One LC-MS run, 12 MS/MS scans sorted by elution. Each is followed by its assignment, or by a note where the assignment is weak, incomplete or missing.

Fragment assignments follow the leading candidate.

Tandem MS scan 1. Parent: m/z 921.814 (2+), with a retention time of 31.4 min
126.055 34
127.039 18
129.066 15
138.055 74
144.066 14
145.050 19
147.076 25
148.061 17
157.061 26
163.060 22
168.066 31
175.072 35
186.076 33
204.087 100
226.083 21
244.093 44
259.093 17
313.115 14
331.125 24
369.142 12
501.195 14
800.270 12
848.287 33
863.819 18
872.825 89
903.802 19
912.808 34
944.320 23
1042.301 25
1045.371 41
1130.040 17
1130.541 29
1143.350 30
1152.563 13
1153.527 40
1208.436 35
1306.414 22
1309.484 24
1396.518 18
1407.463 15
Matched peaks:
148.061 y1
1042.301 y9
1143.350 y10
1306.414 y11
1407.463 y12
175.072 b2
848.287 b16^2
259.093 y2-H2O
800.270 y7-H3PO4
944.320 y9-H3PO4
1045.371 y10-H3PO4
1208.436 y11-H3PO4
1309.484 y12-H3PO4
1396.518 y13-H3PO4
157.061 b2-H2O
244.093 b3-H2O
331.125 b4-H2O
147.076 a2
872.825 precursor-H3PO4^2
912.808 precursor-H2O^2
Peptide: SSSSSTYTGSHDDS[Phospho]SEE
How sure: 0.55
Next best: SSSSSTYTGSHDDSS[Phospho]EE [0.30]; SSSSSTYTGS[Phospho]HDDSSEE [0.10]
Organism: Bombyx mori
Neutral mass: 1841.613 Da

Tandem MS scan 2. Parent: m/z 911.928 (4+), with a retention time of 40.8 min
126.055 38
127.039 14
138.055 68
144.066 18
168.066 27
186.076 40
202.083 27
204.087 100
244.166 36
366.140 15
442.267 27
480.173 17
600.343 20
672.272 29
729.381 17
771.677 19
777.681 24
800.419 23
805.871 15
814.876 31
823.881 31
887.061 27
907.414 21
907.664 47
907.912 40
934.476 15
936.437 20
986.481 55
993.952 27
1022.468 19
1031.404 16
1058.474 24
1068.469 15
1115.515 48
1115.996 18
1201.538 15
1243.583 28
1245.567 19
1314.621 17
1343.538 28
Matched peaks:
244.166 y2
442.267 y4
729.381 y7
800.419 y8
986.481 y10
1115.515 y11
1243.583 y12
1314.621 y13
934.476 b8
823.881 b15^2
936.437 b17^2
993.952 b18^2
1058.474 b19^2
777.681 b21^3
1201.538 b22^2
887.061 b24^3
1068.469 b30^3
814.876 b15-H2O^2
907.414 precursor-H2O^4
907.664 precursor-NH3^4
907.912 precursor-NH3^4 M+1
Peptide: TVRPDEVHHQSGESSPQDENTAQEGEAEGTPTPK
How sure: 0.90
Neutral mass: 3643.683 Da

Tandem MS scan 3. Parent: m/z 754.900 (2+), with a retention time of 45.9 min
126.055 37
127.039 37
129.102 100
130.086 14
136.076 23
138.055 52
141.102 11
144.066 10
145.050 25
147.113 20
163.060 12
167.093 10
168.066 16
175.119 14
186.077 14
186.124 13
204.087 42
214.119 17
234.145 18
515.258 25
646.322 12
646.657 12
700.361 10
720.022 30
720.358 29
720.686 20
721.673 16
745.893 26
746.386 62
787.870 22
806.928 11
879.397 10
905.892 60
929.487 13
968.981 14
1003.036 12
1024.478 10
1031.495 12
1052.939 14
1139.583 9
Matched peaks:
147.113 y1
234.145 y2
1139.583 y9
129.102 y1-H2O
130.086 y1-NH3
1031.495 b8-NH3
745.893 precursor-H2O^2
746.386 precursor-NH3^2
Peptide: QLQH[Carbamidomethyl]QLNEVQSK
How sure: 0.30
Next best: QLQHQLNE[Carbamidomethyl]VQSK [0.05]
Neutral mass: 1507.785 Da

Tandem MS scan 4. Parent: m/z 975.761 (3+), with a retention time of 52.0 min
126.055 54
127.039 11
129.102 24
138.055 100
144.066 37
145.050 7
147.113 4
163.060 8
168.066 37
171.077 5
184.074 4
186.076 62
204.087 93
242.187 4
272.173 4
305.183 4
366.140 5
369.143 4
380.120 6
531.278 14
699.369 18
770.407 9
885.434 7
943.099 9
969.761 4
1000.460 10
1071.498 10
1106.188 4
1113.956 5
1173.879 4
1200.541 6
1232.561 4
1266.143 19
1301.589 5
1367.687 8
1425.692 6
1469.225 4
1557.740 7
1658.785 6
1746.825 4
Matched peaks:
147.113 y1
305.183 y3
531.278 y5
699.369 y7
1071.498 y11
1200.541 y12
1301.589 y13
242.187 b2
770.407 b7
885.434 b8
1000.460 b9
1113.956 b20^2
129.102 y1-H2O
943.099 precursor-H3PO4^3
969.761 precursor-H2O^3
Peptide: LKENVEGDDS[Phospho]KEEATEADDAPAPESAK
How sure: 0.55
Neutral mass: 2924.261 Da

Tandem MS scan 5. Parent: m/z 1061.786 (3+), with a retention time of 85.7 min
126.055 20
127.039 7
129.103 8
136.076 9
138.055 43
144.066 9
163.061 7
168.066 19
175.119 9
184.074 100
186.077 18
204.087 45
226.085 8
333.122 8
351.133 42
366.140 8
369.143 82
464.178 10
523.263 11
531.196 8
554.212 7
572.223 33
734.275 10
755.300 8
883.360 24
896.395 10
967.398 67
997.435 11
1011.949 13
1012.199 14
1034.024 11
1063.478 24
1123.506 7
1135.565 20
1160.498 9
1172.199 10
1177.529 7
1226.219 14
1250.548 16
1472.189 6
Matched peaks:
175.119 y1
523.263 y4
896.395 y9
997.435 y10
1160.498 y11
967.398 y18^2
464.178 b4
755.300 b6
883.360 b7
1250.548 b11
136.076 imm(Y)
Peptide: [Carbamidomethyl]-YGGEYQQPAAQPPGDDYEYTGGSGDGYQR
How sure: 0.30
Neutral mass: 3182.336 Da

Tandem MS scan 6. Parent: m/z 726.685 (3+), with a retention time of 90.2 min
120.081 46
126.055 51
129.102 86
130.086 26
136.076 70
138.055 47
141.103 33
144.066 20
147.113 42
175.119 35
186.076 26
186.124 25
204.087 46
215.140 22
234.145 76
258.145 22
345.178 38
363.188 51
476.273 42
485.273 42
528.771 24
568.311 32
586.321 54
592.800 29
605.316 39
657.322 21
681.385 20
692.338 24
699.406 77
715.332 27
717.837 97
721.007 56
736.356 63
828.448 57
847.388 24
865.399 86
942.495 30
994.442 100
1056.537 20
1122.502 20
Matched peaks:
147.113 y1
234.145 y2
363.188 y3
476.273 y4
605.316 y5
736.356 y6
865.399 y7
994.442 y8
1122.502 y9
847.388 y14^2
186.124 b1
485.273 b4
586.321 b5
699.406 b6
828.448 b7
942.495 b8
1056.537 b9
528.771 b9^2
592.800 b10^2
657.322 b11^2
129.102 y1-H2O
130.086 y1-NH3
345.178 y3-H2O
568.311 b5-H2O
721.007 precursor-NH3^3
215.140 internal IT
Peptide: [Carbamidomethyl]-KGEITIENNQEEMEIESK
How sure: 0.70
Neutral mass: 2177.033 Da

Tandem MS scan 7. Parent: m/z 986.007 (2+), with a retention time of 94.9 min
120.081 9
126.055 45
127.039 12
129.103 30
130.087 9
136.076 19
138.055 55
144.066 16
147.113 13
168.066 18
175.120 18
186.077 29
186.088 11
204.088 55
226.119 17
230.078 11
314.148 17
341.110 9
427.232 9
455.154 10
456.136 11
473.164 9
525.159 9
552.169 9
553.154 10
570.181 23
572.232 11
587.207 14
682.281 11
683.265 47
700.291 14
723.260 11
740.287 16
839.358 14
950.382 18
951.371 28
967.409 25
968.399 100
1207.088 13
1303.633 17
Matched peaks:
147.113 y1
1303.633 y12
186.088 b2
314.148 b3
427.232 b4
129.103 y1-H2O
130.087 y1-NH3
136.076 imm(Y)
Peptide: GQQLLQGGHYASVDIQEK
How sure: 0.70
Neutral mass: 1969.999 Da

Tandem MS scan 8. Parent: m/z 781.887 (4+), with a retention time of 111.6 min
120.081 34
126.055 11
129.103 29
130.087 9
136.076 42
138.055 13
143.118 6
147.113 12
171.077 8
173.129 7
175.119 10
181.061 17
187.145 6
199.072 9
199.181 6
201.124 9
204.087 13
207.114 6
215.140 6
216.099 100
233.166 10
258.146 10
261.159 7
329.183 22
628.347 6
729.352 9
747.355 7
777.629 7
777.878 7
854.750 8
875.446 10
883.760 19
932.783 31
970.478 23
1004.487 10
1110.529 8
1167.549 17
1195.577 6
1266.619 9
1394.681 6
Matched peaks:
147.113 y1
875.446 y7
1004.487 y8
1167.549 y9
1266.619 y10
1394.681 y11
1195.577 y20^2
854.750 y22^3
932.783 y24^3
970.478 y25^3
216.099 b2
329.183 b3
883.760 b23^3
129.103 y1-H2O
130.087 y1-NH3
199.072 b2-NH3
777.629 precursor-NH3^4
173.129 internal TV-CO
187.145 internal TI-CO
201.124 internal TV
215.140 internal TI
233.166 internal IF-CO
261.159 internal IF
120.081 imm(F)
136.076 imm(Y)
777.878 precursor-NH3^4 M+1
Peptide: SQIFSTASDNQHTVTIQVYEGE[Carbamidomethyl]RPMTK
How sure: 0.20
Next best: SQIFSTASDNQHTVTIQVYEGERPM[Carbamidomethyl]TK [0.15]
Neutral mass: 3123.519 Da

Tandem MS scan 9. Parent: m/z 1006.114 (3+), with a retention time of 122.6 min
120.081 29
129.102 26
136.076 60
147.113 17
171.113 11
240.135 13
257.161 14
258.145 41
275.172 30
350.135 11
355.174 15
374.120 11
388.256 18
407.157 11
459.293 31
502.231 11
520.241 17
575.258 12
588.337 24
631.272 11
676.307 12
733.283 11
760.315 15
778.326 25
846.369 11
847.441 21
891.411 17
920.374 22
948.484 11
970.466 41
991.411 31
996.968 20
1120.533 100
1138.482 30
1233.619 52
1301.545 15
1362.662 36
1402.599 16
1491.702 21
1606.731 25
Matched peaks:
355.174 y3
575.258 y5
676.307 y6
920.374 y8
991.411 y9
1138.482 y10
1301.545 y11
1402.599 y12
120.081 imm(F)
136.076 imm(Y)
Peptide: GSYSYTNTDGKPETITYFADETGYHAQ
How sure: 0.90
Neutral mass: 3015.320 Da

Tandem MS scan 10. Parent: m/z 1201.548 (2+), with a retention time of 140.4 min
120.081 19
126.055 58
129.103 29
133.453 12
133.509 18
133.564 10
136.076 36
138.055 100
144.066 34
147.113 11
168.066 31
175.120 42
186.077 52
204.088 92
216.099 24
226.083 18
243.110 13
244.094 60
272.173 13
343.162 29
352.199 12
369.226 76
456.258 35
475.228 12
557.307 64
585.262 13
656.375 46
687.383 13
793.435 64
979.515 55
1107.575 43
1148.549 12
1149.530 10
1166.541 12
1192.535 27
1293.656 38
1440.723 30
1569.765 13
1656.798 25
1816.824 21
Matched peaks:
175.120 y1
272.173 y2
369.226 y3
456.258 y4
557.307 y5
656.375 y6
793.435 y7
979.515 y8
1107.575 y9
1293.656 y10
1440.723 y11
1569.765 y12
1656.798 y13
1816.824 y14
244.094 b2
343.162 b3
585.262 b5
352.199 y3-NH3
226.083 b2-H2O
216.099 a2
1192.535 precursor-NH3^2
243.110 internal NQ
120.081 imm(F)
Peptide: NEVNQC[Carbamidomethyl]SEFWQWHVTSPPR as its M+1 isotope
How sure: 0.95
Neutral mass: 2401.081 Da (M+1 peak)

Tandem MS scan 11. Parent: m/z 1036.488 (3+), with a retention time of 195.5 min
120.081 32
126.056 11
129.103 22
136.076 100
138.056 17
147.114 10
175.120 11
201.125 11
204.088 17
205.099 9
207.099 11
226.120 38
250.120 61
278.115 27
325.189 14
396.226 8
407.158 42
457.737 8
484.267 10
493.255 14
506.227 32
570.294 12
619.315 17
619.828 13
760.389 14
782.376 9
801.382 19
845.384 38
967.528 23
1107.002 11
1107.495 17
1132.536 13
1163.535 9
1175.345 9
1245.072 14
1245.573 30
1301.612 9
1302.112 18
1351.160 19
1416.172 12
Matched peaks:
147.114 y1
845.384 y7
1132.536 y10
1107.002 y19^2
1163.535 y20^2
1245.072 y21^2
1301.612 y22^2
278.115 b2
407.158 b3
506.227 b4
619.315 b5
782.376 b6
129.103 y1-H2O
250.120 a2
201.125 internal LS
136.076 imm(Y)
1107.495 y19^2 M+1
1245.573 y21^2 M+1
1302.112 y22^2 M+1
Peptide: [Carbamidomethyl]-GYEVLYLTEAVDEYC[Carbamidomethyl]LSSLPEYDGHK
How sure: 0.35
Neutral mass: 3106.442 Da

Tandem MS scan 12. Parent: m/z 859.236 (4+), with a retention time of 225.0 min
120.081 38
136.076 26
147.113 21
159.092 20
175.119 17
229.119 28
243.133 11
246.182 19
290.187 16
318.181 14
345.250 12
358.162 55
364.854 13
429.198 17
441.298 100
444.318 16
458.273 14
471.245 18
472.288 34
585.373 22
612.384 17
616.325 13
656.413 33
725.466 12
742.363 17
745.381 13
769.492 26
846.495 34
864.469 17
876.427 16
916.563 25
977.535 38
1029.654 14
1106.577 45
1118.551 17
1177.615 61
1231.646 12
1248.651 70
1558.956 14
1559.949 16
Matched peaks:
175.119 y1
472.288 y4
585.373 y5
656.413 y6
769.492 y7
916.563 y8
1029.654 y9
1558.956 y14
318.181 b2
745.381 b6
876.427 b7
1118.551 b9
1231.646 b10
290.187 a2
120.081 imm(F)
159.092 imm(W)
1559.949 y14 M+1
Peptide: [Carbamidomethyl]-FLLEGQMIELIWTIMPAFTLIFIALPSLR
How sure: 0.35
Neutral mass: 3432.915 Da

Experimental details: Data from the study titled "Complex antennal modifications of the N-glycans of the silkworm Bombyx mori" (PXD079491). This one is from Bombyx mori. The study characterises the N-glycome and N-glycoproteome of the silkworm Bombyx mori larvae and pupae, including virus-susceptible and virus-resistant strains, and finds glucuronylated and phosphorylcholine-modified glycans. The deposited run is a HILIC-enriched tryptic glycopeptide sample used to identify which proteins carry these glycans. Silkworm proteins, HILIC-enriched and trypsin-digested in solution (or gel bands in-gel digested), run on an Ultimate 3000 nano-HPLC with PepMap precolumn and a Q Exactive HF by LC-MS/MS. Conditions of this sample: extract: HILIC glycopeptide enrichment, trypsin in-solution digest. Peptides were generated by digestion with trypsin. For these measurements the instrument was Q Exactive HF and fragmentation was done by HCD.